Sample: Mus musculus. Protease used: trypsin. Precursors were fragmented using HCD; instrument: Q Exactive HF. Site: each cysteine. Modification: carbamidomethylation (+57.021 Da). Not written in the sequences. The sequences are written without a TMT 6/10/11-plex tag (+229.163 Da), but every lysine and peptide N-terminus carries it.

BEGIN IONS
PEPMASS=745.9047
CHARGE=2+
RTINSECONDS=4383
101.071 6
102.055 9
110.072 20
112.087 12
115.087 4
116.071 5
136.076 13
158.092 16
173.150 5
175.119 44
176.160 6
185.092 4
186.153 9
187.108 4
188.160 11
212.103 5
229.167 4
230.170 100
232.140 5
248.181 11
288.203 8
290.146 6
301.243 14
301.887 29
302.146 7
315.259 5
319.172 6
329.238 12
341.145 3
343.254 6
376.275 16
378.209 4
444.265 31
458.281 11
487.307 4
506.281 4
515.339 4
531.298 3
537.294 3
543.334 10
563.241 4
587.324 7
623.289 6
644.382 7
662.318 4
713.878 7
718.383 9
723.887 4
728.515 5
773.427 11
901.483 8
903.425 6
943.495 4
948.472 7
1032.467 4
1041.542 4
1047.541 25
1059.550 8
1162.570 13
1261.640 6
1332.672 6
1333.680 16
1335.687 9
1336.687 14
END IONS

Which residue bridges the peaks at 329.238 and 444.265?
The two peaks differ by 115.027; this matches aspartate (D), residue mass 115.027.

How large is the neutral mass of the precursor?
1489.795 Da, calculated as (m/z − 1.00728) × 2.

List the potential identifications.
  VDVTEQTGLSGR, 0.99

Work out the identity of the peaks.
ion	m/z
y1	175.119
y2	232.140
y3	319.172
y7	718.383
y9	948.472
y10	1047.541
y11	1162.570
b1	329.238
b2	444.265
b3	543.334
b4	644.382
b5	773.427
b6	901.483
b8	1059.550
y1-NH3	158.092
y3-NH3	302.146
b8-H2O	1041.542
a1	301.243
a3	515.339
immonium Q	101.071
immonium E	102.055
immonium R-NH3	112.087
intact tag	230.170

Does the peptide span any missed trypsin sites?
Zero.